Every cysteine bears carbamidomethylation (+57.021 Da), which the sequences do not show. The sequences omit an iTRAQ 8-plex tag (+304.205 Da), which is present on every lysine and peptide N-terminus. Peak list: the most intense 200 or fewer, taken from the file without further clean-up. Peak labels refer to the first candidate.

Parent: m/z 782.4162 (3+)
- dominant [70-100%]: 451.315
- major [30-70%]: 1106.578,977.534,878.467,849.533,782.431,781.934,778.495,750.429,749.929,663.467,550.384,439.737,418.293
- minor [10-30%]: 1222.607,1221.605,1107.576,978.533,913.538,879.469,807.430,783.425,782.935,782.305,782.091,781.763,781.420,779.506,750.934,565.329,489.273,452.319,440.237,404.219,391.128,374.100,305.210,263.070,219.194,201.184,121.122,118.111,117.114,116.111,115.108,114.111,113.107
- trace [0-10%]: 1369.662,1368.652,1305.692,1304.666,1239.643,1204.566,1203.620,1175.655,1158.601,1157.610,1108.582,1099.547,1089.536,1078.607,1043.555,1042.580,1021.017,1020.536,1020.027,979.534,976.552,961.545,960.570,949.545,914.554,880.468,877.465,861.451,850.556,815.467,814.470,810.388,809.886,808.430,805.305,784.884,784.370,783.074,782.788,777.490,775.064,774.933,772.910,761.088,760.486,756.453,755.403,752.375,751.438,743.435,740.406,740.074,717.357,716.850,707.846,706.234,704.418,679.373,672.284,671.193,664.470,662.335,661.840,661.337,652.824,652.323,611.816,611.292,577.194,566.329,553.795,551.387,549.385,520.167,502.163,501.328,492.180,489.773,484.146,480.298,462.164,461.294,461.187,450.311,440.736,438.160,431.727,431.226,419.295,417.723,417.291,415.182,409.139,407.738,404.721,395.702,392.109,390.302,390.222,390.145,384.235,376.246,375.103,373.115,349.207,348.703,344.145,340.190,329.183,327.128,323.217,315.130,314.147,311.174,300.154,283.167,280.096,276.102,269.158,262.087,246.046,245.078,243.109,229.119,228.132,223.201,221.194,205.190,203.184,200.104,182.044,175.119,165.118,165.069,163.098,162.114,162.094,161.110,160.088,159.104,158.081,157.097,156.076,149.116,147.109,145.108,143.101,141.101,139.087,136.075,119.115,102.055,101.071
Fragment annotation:
451.315  y1
550.384  y2
663.467  y3
778.495  y4
849.533  y5
1239.643  y8
418.293  b1
565.329  b2
679.373  b3
807.430  b4
878.467  b5
977.534  b6
1106.578  b7
1221.605  b8
760.486  y4-H2O
960.570  y6-NH3
480.298  y6-H2O++
1175.655  y8-CH4SO
611.816  y8-NH3++
501.328  b2-CH4SO
743.435  b4-CH4SO
814.470  b5-CH4SO
913.538  b6-CH4SO
1042.580  b7-CH4SO
1157.610  b8-CH4SO
1204.566  b8-NH3
390.302  a1
949.545  a6
200.104  internal QA
229.119  internal VE
243.109  internal NQ
245.078  internal ED
263.070  internal DM[Oxidation]
276.102  internal M[Oxidation]Q
300.154  internal AVE
314.147  internal NQA
315.130  internal QAD
344.145  internal VED
374.100  internal EDM[Oxidation]-H2O
390.145  internal M[Oxidation]NQ
391.128  internal DM[Oxidation]Q
392.109  internal EDM[Oxidation]
415.182  internal AVED
462.164  internal DM[Oxidation]QA
520.167  internal EDM[Oxidation]Q
101.071  imm(Q)
102.055  imm(E)
305.210  cleaved tag
113.107  reporter ion
114.111  reporter ion
115.108  reporter ion
116.111  reporter ion
117.114  reporter ion
118.111  reporter ion
119.115  reporter ion
121.122  reporter ion
375.103  internal EDM[Oxidation]-H2O isotope
419.295  b1 isotope
452.319  y1 isotope
551.387  y2 isotope
566.329  b2 isotope
664.470  y3 isotope
808.430  b4 isotope
815.467  b5-CH4SO isotope
879.469  b5 isotope
880.468  b5 2nd isotope
978.533  b6 isotope
979.534  b6 2nd isotope
1107.576  b7 isotope
1108.582  b7 2nd isotope
1222.607  b8 isotope
Peptide call: IM[Oxidation]NQAVEDM[Oxidation]QADLVK
Assignment confidence: almost certain, 99%
Modifications: oxidation on M2 and oxidation on M9
Molecular formula: C85[13C]14H169N25[15N]2O33S2
Calculated monoisotopic mass: 2344.2228 Da
Intensity explained: 54%
Source protein: Uncharacterized protein (PHATRDRAFT_19661, B7FWP5)
Location: 83-97
Taxon: Phaeodactylum tricornutum

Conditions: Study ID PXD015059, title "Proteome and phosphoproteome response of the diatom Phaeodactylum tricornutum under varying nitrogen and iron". The material is from Phaeodactylum tricornutum. Experimental condition: material: cells. Proteolysis was carried out with trypsin. Data acquired on LTQ Orbitrap Velos.